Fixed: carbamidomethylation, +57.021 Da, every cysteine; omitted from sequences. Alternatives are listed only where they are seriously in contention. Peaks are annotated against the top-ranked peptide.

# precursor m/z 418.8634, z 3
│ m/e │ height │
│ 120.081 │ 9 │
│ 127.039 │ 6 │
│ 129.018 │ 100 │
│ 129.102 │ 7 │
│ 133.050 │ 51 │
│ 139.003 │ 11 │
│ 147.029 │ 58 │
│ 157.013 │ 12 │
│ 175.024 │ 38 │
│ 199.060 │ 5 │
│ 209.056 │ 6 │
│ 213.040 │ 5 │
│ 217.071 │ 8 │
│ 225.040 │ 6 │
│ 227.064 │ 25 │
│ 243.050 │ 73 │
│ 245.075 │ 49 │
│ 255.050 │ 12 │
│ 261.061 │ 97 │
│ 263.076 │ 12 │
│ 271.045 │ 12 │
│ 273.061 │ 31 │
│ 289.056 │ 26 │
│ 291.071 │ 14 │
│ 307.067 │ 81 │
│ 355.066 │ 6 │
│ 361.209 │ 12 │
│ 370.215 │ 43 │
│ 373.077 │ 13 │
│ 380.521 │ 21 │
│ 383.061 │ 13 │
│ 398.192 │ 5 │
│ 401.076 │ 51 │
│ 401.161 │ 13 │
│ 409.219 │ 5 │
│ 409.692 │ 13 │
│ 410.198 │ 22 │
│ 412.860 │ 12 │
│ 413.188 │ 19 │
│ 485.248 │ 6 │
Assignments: y4 (485.25) | y6^2 (398.19) | y9^3 (380.52) | parent-H2O^3 (412.86) | parent-NH3^3 (413.19) | imm(F) (120.08)
Assignment: DSKEYFSKHN
Match probability: 0.60
Other possibilities: another sequence or form, probability 0.40
Precursor neutral mass: 1253.568 Da

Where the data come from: In terms of species, the sample is from Homo sapiens. The sample: strain: A375; material: melanoma cells; extract: MHC class I immunopeptides (mild acid elution); method: Orbitrap Astral, data dependent acquisition. The peptides under study were measured in the absence of a protease digestion step. MS/MS fragmentation: HCD.